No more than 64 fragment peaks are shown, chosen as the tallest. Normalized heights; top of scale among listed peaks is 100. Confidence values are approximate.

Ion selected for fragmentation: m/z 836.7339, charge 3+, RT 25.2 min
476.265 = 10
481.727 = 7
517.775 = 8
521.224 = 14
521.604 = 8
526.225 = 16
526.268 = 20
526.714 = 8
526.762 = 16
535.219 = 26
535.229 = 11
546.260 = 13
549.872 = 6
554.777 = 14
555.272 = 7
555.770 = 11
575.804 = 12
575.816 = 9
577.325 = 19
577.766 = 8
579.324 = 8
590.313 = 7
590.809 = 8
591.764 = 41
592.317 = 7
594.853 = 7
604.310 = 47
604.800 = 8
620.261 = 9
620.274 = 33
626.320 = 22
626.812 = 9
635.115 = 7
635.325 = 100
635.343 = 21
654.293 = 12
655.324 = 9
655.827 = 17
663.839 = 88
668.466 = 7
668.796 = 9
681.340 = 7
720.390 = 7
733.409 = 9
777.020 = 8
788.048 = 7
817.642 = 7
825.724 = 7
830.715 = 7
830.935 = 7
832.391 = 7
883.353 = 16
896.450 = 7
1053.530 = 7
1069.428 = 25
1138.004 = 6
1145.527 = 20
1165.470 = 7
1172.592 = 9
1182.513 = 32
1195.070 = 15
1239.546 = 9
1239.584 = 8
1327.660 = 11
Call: (-17.03)-QNGKDQNDWIGPPNNNGVTKEVT, firm
Modifications: cyclisation to pyroglutamate on the N-terminus
Elemental formula: C106H162N32O39
Calculated monoisotopic mass: 2507.1677 Da
Mass error: +4.9 ppm
Cleavages seen: 12 of 22
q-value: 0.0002
Order taken from the database: Q1-D5, N7-D8, P13-N16, G17-V18, K20-E21
Marked peaks:
635.325: y12^2+
663.839: y13^2+
591.764: b10^2+
620.274: b11^2+
1182.513: b10
535.219: b9^2+
1069.428: b9
626.320: y12-H2O^2+
1145.527: b21^2+
577.325: y5
526.225: b5
883.353: b8
1195.070: b22^2+
654.293: b6
476.265: y4
1172.592: y11
668.796: b12^2+
1239.546: b11
626.812: y12-NH3^2+
733.409: y7
655.324: y13-NH3^2+
526.714: b9-NH3^2+
1165.470: b10-NH3
830.715: parent-H2O^3+
720.390: y14^2+

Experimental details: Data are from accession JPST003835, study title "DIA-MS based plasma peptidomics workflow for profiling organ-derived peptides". The biological material was derived from Mus musculus. Recorded for this sample: material: pancreas; extract: endogenous peptide extract. The peptides were measured without protease digestion. The spectra were recorded on timsTOF HT.